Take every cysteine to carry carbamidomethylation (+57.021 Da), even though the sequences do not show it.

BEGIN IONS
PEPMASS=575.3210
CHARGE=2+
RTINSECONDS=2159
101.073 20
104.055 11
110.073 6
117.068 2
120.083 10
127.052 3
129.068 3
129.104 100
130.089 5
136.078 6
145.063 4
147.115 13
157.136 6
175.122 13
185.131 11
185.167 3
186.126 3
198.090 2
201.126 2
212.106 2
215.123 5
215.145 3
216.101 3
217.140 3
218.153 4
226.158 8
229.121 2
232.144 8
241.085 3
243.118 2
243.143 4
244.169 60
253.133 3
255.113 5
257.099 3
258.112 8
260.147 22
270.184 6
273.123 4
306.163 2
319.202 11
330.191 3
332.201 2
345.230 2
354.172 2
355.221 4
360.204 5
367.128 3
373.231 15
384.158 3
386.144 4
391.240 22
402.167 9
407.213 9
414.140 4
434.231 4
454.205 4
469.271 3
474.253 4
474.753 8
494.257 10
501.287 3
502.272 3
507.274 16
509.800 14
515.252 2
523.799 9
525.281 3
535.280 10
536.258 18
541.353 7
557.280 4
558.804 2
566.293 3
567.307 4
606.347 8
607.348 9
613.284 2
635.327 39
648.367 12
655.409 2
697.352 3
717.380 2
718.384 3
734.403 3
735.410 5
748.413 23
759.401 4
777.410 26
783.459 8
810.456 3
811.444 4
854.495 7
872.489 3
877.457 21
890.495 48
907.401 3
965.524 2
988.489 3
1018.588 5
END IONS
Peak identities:
104.055  immonium M
129.104  y1-H2O
130.089  y1-NH3
147.115  y1
201.126  y2-NH3
218.153  y2
243.118  b2-NH3
260.147  b2
319.202  y3
355.221  b3-H2O
373.231  b3
434.231  y4
501.287  y9-NH3^2
502.272  b4
509.800  y9^2
535.280  y5
648.367  y6
759.401  y7-H2O
777.410  y7
872.489  y8-H2O
890.495  y8
1018.588  y9
Peptide: MKIEITDTAK
ID confidence: secure, 99%
Mods: none
Chemical formula: C49H88N12O17S
Calculated monoisotopic mass: 1148.6111 Da
Error: +14.2 ppm
Share of listed intensity explained: 37%
Bonds covered: 9 of 9
Neutral mass: 1148.627 Da
Probable second peptide in the scan: GSQEIVETMR (2+, m/z 575.29): b2 145.063, y1 175.122, b3 273.123, y2 306.163, b4 402.167, y3 407.213, b5 515.252, y4 536.258, y5 635.327, y6 748.413, y7 877.457

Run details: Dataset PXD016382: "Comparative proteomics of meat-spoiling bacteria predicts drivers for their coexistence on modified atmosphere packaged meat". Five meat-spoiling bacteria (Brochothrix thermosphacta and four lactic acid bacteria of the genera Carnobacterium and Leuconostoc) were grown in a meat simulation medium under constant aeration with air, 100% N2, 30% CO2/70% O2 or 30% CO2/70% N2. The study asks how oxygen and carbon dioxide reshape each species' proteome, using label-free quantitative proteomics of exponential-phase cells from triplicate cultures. Experimental condition: material: bacterial cells; medium: meat simulation medium; time: exponential growth phase. Enzyme used for proteolysis: trypsin. Acquired on Q Exactive HF-X with HCD.